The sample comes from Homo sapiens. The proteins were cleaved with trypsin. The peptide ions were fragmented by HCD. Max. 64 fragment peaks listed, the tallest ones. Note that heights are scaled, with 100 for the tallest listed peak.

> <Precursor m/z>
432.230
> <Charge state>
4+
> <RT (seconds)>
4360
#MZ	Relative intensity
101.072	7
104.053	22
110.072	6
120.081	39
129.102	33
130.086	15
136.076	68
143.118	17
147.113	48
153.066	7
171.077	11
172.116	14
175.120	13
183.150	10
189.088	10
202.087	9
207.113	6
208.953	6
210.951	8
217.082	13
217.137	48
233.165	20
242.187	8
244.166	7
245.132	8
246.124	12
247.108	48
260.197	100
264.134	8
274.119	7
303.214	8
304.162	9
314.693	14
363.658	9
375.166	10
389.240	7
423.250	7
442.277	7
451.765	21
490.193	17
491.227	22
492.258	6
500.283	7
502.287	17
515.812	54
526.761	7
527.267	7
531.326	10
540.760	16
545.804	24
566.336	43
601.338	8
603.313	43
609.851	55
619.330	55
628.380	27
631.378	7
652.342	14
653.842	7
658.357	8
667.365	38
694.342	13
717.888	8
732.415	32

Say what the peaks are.
y1 at 147.11, y2 at 303.21, y4 at 531.33, y5 at 628.38, y5++ at 314.69, y7++ at 442.28, y8++ at 515.81, y9++ at 566.34, y10++ at 609.85, y11++ at 667.37, y12++ at 717.89, b13+++ at 527.27, y1-H2O at 129.10, y1-NH3 at 130.09, y10-NH3++ at 601.34, y11-H2O++ at 658.36, b2-H2O at 274.12, b3-H2O at 375.17, b4-H2O at 490.19, b8-H2O++ at 491.23, b9-H2O++ at 540.76, a1 at 101.07, a2 at 264.13, int(ST-H2O) at 171.08, int(ST) at 189.09, int(TD) at 217.08, int(STFR) at 492.26, immonium F at 120.08, immonium Y at 136.08

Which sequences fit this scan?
{"QYTDSTFRVPVERK": "99%"}

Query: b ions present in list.
b13.

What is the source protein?
Ceruloplasmin (CP, P00450), residues 786 to 799.

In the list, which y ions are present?
y1, y2, y4, y5, y7, y8, y9, y10, y11 and y12.

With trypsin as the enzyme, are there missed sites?
The number of missed sites is 2: after R8 and R13.